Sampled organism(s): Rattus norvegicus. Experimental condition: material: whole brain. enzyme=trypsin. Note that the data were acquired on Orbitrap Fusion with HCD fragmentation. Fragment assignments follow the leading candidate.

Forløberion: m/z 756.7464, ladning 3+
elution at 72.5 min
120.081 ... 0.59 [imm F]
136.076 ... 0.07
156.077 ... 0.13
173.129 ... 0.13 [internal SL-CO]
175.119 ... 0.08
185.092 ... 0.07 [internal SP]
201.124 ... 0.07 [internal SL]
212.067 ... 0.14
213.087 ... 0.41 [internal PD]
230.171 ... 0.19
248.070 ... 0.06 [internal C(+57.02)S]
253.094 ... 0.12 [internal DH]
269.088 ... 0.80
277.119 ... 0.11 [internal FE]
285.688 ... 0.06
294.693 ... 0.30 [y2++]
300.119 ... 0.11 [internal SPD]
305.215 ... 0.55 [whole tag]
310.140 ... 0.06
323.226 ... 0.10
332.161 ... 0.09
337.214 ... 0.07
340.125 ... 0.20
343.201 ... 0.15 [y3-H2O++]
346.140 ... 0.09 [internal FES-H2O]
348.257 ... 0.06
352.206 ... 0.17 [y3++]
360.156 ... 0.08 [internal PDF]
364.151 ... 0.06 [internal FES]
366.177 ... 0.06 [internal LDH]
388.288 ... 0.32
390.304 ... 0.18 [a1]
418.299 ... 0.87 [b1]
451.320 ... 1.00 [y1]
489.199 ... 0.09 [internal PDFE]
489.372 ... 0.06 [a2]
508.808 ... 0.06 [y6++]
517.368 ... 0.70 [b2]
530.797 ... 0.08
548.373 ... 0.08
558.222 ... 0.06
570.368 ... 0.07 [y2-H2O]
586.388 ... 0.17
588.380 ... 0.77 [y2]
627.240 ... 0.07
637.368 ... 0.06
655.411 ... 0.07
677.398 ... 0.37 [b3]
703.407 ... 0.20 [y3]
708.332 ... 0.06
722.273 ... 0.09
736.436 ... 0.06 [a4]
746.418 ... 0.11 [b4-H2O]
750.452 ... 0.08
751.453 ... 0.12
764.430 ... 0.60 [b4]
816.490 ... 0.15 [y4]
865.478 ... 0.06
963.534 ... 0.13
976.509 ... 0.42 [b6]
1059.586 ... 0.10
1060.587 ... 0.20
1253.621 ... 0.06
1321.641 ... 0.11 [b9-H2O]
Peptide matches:
  (+304.21)-LVC(+57.02)SPDFESLLDHK(+304.21), probability 99%
Chemical formula: C89[13C]14H164N20[15N]4O30S | Backbone bonds with an ion: 10 of 13 | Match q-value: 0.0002 | Protein match: Polymerase (RNA) III (DNA directed) polypeptide D (Polr3d, F7EKD9) | Position in protein: 383-396 | Organism: Rattus norvegicus | Measured neutral mass: 2267.217 Da | Residues whose order the peaks leave open: P5-D6, F7-E8, S9-L10